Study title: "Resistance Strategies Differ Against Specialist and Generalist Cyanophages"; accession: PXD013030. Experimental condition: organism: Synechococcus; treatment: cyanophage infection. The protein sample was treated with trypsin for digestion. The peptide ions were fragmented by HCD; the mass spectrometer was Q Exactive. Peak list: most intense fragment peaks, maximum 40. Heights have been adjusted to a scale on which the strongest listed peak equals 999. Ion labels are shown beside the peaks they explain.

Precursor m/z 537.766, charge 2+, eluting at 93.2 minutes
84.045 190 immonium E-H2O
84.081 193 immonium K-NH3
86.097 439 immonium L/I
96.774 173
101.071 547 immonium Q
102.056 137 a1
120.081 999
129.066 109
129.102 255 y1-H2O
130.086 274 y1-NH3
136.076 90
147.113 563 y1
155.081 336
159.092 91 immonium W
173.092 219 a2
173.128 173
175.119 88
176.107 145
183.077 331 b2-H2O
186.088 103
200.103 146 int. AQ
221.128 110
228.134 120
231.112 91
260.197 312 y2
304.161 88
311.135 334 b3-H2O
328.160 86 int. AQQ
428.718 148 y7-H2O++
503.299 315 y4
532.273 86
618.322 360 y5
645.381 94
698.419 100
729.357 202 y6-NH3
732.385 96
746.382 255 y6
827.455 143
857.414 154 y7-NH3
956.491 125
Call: EAQQDGWLK (confidence 0.99)
PTMs: none | Theoretical neutral mass: 1073.5142 Da | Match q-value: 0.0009 | Precursor neutral mass: 1073.517 Da